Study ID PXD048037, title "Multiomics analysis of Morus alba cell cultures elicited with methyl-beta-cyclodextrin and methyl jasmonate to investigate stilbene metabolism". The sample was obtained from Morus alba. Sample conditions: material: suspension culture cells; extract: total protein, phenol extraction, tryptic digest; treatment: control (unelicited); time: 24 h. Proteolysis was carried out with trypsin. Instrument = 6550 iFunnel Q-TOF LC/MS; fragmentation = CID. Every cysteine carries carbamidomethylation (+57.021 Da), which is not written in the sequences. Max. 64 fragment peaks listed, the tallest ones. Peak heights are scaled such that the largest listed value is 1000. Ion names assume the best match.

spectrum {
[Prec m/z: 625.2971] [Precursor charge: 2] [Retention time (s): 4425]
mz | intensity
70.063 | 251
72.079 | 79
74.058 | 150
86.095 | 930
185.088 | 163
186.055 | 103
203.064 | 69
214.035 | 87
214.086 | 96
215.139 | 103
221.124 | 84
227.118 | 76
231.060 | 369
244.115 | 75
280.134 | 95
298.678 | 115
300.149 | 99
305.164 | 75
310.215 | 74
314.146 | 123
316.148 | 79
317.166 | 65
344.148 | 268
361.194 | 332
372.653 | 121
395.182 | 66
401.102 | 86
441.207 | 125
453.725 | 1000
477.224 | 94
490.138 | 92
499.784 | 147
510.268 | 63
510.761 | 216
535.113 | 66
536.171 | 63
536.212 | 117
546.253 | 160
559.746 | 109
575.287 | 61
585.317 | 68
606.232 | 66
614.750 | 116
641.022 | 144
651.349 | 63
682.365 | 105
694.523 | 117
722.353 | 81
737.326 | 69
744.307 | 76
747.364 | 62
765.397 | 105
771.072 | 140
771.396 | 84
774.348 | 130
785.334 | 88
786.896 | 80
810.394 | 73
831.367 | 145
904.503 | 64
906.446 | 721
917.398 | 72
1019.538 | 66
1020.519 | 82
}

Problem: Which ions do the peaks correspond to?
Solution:
ion	m/z
y(2)	361.194
y(4)	575.287
y(5)	722.353
y(7)	906.446
y(7)++	453.725
y(8)	1019.538
y(8)++	510.268
b(2)	231.060
b(3)	344.148
a(2)	203.064
a(3)	316.148
internal PSFVD	546.253
P immonium	70.063
V immonium	72.079
L/I immonium	86.095

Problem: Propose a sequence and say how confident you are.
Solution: DDLPSFVDWR
Match confidence: fairly high, 95%
Runners-up: none close

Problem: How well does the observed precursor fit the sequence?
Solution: Theoretical m/z = 625.2960, thus error = +1.7 ppm.